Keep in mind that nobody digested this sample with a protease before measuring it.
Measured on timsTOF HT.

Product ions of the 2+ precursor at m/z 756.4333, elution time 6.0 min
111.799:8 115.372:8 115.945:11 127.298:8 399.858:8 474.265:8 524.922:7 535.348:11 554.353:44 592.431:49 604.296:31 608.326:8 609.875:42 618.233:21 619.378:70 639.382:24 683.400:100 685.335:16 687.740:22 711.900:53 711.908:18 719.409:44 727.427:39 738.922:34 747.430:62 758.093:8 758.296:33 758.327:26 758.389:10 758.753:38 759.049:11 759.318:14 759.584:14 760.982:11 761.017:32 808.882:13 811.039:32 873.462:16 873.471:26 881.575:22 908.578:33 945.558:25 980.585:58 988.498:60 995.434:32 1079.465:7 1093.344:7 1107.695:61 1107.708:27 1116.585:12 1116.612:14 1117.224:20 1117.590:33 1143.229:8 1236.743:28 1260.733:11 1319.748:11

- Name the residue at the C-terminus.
  A = alanine.

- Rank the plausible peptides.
  GPLKKDRIAKEEGA - 0.99

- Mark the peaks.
    554.353 b10^2
  604.296 y6
  609.875 b11-H2O^2
  639.382 b6
  683.400 b12^2
  711.908 b13^2
  719.409 y13-NH3^2
  747.430 precursor-H2O^2
  873.471 y8
  908.578 b8
  988.498 y9
  1107.695 b10
  1116.612 y10
  1236.743 b11

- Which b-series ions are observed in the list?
  b6, b8, b10, b11, b12 and b13.

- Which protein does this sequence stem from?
  Large ribosomal subunit protein uL3 (Rpl3, P27659), residues 390 to 403.

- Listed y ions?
  y6, y8, y9 and y10.